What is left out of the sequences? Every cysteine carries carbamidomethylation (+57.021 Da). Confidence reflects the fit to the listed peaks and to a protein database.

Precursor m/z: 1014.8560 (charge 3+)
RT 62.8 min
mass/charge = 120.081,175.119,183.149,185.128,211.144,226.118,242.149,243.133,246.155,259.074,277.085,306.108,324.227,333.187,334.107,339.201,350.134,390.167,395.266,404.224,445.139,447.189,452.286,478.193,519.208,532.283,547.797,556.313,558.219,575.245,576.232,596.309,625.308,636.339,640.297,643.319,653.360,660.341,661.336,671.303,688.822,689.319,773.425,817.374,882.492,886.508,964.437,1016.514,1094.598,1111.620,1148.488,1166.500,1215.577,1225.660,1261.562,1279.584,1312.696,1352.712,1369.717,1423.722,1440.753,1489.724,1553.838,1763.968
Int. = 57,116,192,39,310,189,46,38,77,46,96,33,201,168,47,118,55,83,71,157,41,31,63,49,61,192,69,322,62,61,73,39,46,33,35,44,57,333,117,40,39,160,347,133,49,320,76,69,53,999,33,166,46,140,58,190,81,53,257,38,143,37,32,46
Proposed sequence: LEM[Oxidation]EGLQFSDIPLLAGSNPQLLQQASAR (confidence 99%)
Monoisotopic mass: 3041.5492 Da
Mass error: -1.0 ppm
Intensity explained: 90%
Backbone bonds with an ion: 23 of 27
Order not shown by the fragments: L1-E2, S9-D10, P12-L13, P19-Q20
Peak labels: 1111.620 [y10]; 773.425 [y7]; 660.341 [y6]; 556.313 [y10++]; 886.508 [y8]; 211.144 [int. IP]; 1369.717 [y13]; 324.227 [int. IPL]; 532.283 [y5]; 183.149 [int. IP-CO]; 1279.584 [b11]; 226.118 [int. PQ]; 333.187 [y3]; 1166.500 [b10]; 689.319 [b6]; 404.224 [y4]; 1440.753 [y14]; 1225.660 [y11]; 817.374 [b7]; 339.201 [int. PQL]; 175.119 [y1]; 277.085 [int. EM[Oxidation]]; 390.167 [b3]; 1312.696 [y12]; 246.155 [y2]; 964.437 [b8]; 576.232 [b5]; 395.266 [int. PLLA]; 547.797 [y10-NH3++]; 452.286 [int. PQLL]; 558.219 [b5-H2O]; 519.208 [b4]; 120.081 [F immonium]; 350.134 [int. FSD]; 1094.598 [y10-NH3]; 882.492 [y17++]; 478.193 [int. QFSD]; 334.107 [int. M[Oxidation]EG]; 259.074 [int. EM[Oxidation]-H2O]; 1763.968 [y17]; 242.149 [int. LQ]; 643.319 [y6-NH3]; 671.303 [b6-H2O]; 185.128 [int. LA]; 243.133 [b2]; 1423.722 [y14-NH3]; 1489.724 [b13]; 1148.488 [b10-H2O]; 1553.838 [y15]; 447.189 [int. M[Oxidation]EGL]

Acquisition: Enzyme used for proteolysis: trypsin. Mass spectrometer Q Exactive, fragmentation HCD.